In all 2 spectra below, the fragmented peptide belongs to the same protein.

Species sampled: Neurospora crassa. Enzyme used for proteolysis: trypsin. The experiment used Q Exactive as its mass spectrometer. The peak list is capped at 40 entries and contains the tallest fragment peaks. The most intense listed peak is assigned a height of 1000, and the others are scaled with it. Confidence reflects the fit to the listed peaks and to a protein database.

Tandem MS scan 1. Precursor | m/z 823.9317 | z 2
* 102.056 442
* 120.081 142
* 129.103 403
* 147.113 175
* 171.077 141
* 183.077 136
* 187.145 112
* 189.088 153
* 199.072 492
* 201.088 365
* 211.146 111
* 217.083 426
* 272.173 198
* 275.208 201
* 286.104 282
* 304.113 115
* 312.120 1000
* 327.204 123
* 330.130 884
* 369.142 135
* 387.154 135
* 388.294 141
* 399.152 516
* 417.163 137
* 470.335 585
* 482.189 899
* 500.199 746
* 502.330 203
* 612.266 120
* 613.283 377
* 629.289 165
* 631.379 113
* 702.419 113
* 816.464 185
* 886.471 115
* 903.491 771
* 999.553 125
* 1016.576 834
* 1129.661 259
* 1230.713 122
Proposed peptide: (+42.01)-ASESTILSNAENLKK
Confidence: 0.99
Could also be: none found
Interpreted peaks: [(102.06, "immonium E"), (129.10, "y1-H2O"), (147.11, "y1"), (171.08, "int ST-H2O"), (183.08, "b2-H2O"), (189.09, "int ST"), (199.07, "int SE-H2O"), (201.09, "b2"), (217.08, "int SE"), (275.21, "y2"), (286.10, "int SES-H2O"), (304.11, "int SES"), (312.12, "b3-H2O"), (330.13, "b3"), (388.29, "y3"), (399.15, "b4-H2O"), (417.16, "b4"), (500.20, "b5-H2O"), (502.33, "y4"), (613.28, "b6-H2O"), (631.38, "y5"), (702.42, "y6"), (816.46, "y7"), (886.47, "y8-NH3"), (903.49, "y8"), (999.55, "y9-NH3"), (1016.58, "y9"), (1129.66, "y10"), (1230.71, "y11")]

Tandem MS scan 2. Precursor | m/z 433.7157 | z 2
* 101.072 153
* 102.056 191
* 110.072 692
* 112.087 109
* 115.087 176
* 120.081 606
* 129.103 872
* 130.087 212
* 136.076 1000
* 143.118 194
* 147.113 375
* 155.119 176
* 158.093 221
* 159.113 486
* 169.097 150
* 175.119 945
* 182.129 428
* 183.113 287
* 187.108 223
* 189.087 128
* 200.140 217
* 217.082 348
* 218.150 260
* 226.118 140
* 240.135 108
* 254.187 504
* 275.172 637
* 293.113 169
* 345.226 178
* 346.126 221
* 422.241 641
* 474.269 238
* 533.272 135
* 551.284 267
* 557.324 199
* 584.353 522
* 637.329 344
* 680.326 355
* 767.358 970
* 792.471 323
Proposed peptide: VSEEFGAK
Confidence: 0.99
Could also be: none found
Interpreted peaks: [(102.06, "immonium E"), (120.08, "immonium F"), (129.10, "y1-H2O"), (130.09, "y1-NH3"), (147.11, "y1"), (159.11, "a2"), (169.10, "b2-H2O"), (187.11, "b2"), (200.14, "y2-H2O"), (218.15, "y2"), (275.17, "y3"), (346.13, "int SEE"), (422.24, "y4"), (533.27, "y5-H2O"), (551.28, "y5"), (680.33, "y6"), (767.36, "y7")]

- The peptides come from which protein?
  Glutamine synthetase (gln-1, Q86ZF9).

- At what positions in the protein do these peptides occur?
  ASESTILSNAENLKK (2-16), VSEEFGAK (229-236).

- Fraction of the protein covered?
  6% (23 of 362 residues).